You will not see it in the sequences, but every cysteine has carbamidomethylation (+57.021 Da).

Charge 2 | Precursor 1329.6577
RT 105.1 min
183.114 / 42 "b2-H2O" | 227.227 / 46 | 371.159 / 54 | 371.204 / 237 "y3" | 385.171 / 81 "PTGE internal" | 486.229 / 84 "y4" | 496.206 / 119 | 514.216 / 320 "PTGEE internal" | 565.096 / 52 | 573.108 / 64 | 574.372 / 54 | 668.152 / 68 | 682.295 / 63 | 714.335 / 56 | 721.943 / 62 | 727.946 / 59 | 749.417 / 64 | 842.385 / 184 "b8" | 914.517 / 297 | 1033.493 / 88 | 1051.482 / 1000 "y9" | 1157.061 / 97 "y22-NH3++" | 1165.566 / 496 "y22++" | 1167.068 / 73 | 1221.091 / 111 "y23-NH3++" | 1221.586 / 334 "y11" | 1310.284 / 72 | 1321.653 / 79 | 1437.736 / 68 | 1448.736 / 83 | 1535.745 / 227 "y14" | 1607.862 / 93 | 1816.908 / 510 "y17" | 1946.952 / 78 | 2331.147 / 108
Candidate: VTQPTGEEPALSNLGLPFSSFDHSK (90%)
Elemental formula: C118H180N30O40
Monoisotopic mass: 2657.2973 Da
Bonds covered: 7 of 24
Protein's organism: Homo sapiens
Precursor neutral mass: 2657.301 Da

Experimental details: The material is from Homo sapiens. Sample details: method: label-free. Digestion: trypsin. Which fragmentation method? HCD.